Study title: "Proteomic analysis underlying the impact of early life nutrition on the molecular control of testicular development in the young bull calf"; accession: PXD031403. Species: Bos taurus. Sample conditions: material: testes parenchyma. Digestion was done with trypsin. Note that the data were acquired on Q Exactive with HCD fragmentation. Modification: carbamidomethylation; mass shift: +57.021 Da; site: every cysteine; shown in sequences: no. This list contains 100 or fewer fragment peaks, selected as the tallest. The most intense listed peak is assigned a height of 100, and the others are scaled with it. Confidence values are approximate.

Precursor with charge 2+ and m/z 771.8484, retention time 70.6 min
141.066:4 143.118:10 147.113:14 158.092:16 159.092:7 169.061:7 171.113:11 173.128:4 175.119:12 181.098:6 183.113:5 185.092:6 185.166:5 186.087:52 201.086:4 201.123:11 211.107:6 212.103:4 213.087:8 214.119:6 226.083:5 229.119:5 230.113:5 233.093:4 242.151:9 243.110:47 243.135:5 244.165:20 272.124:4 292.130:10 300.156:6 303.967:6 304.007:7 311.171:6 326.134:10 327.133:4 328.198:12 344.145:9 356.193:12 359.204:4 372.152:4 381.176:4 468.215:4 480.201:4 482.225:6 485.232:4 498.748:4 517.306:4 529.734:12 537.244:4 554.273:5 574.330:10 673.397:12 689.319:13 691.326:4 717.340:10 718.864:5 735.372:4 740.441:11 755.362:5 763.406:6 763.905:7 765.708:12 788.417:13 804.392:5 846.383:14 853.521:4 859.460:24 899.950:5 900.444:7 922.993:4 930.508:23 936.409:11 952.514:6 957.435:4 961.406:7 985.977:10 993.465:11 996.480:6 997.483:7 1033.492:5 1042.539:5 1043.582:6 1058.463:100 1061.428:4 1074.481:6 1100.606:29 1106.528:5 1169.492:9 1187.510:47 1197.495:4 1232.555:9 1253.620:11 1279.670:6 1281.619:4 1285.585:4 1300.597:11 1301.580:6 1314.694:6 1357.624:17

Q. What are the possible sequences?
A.
1. NAGIEPDEYFMTR [very high, 99%]

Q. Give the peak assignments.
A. 158.092 [a2], 169.061 [b2-NH3], 175.119 [y1], 186.087 [b2], 226.083 [b3-NH3], 242.151 [int. AGI], 243.110 [b3], 300.156 [int. GIE], 328.198 [a4], 356.193 [b4], 468.215 [b5-NH3], 485.232 [b5], 529.734 [y8++], 537.244 [y4-NH3], 554.273 [y4], 717.340 [y5], 846.383 [y6], 961.406 [y7], 1058.463 [y8], 1169.492 [y9-H2O], 1187.510 [y9], 1300.597 [y10], 1357.624 [y11]

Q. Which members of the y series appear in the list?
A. y1, y4, y5, y6, y7, y8, y9, y10 and y11.

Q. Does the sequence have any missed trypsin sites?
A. No.

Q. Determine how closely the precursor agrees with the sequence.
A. Theory gives m/z 771.8483; the error is then +0.1 ppm.